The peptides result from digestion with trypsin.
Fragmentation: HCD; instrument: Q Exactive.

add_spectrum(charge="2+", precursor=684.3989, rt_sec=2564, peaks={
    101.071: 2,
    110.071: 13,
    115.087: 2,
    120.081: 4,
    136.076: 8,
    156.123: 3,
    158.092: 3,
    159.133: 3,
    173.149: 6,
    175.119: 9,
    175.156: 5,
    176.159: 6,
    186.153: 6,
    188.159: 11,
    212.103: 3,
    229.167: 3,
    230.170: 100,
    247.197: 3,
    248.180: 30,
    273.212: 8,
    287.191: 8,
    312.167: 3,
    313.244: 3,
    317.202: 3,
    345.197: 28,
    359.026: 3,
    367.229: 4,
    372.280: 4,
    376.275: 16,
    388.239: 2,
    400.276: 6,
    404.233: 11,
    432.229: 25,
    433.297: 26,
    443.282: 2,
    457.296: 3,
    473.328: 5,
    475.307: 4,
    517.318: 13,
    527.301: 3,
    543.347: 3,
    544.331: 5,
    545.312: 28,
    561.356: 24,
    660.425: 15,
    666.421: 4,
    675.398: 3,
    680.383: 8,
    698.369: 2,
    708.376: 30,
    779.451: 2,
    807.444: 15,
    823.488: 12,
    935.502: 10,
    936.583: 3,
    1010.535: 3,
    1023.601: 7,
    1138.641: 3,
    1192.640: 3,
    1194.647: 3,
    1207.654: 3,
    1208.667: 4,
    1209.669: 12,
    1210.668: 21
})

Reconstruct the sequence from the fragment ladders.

Precursor (2+) at m/z 684.3989: neutral mass 1366.783 Da.

In the y series, reading runs from the C-terminus and begins at water plus a proton (19.018):
y1 376.275: +357.257 = K(+229.16)
y2 433.297: +57.022 = G
y3 561.356: +128.059 = Q
y4 660.425: +99.069 = V
y5 823.488: +163.063 = Y
y7 1023.601: +200.113 = a gap, perhaps L/I + S, or T + V
Final y -> MH+: 344.19 = D with the terminal +229.16

b series, N-terminal residue first, counted from a proton (1.007):
b1 345.197: +344.190 = D with the terminal +229.16
b2 432.229: +87.032 = S
b3 545.312: +113.083 = L/I
b4 708.376: +163.064 = Y
b5 807.444: +99.068 = V
b6 935.502: +128.058 = Q
From the last b ion to the whole peptide (MH+ - H2O): 414.28 = a gap, perhaps G + K(+229.16)

(+229.16)-DSLYVQGK(+229.16) matches; calculated mass 1366.786 Da. The mass differences alone cannot distinguish L from I.

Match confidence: 0.99
Peaks accounted for: 101.071 (imm Q) | 136.076 (imm Y) | 230.170 (tag ion) | 317.202 (a1+) | 345.197 (b1+) | 376.275 (y1+) | 404.233 (a2+) | 432.229 (b2+) | 433.297 (y2+) | 517.318 (a3+) | 527.301 (b3-H2O+) | 543.347 (y3-H2O+) | 544.331 (y3-NH3+) | 545.312 (b3+) | 561.356 (y3+) | 660.425 (y4+) | 675.398 (prec-H2O++) | 680.383 (a4+) | 708.376 (b4+) | 779.451 (a5+) | 807.444 (b5+) | 823.488 (y5+) | 935.502 (b6+) | 1023.601 (y7+)